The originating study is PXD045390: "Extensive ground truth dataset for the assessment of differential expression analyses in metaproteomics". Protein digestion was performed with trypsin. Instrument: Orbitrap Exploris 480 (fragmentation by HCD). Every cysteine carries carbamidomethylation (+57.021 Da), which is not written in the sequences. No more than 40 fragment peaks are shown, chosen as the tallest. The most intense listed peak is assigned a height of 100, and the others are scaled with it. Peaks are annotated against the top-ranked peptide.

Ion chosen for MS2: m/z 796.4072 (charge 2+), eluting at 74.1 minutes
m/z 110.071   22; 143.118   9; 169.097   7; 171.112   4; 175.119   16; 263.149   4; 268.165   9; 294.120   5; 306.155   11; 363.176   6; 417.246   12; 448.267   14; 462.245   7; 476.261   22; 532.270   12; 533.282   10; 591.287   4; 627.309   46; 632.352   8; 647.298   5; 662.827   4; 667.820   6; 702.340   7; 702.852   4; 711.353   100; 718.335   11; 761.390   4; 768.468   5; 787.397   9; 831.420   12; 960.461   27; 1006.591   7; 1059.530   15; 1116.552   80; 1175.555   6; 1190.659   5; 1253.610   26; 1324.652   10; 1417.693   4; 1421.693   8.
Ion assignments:
imm. H 110.07
a2 143.12
internal-PA 169.10
b2 171.11
y1 175.12
b3 268.17
internal-PAH 306.16
internal-PAHG 363.18
y3 417.25
a5 448.27
internal-PAHGV 462.25
b5 476.26
y4 532.27
b6 533.28
internal-PAHGVE 591.29
y11++ 627.31
b7 632.35
y5 647.30
y12++ 662.83
y13++ 711.35
y6 718.34
b8 761.39
parent-H2O++ 787.40
y7 831.42
y8 960.46
y9 1059.53
y10 1116.55
y11 1253.61
y12 1324.65
b14 1417.69
y13 1421.69
Suggested sequence: GLPAHGVELADDLER
Est. probability: 99%
PTMs: none
Precursor mass error: -0.2 ppm
Explained intensity: 92%
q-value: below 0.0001
Neutral mass: 1590.800 Da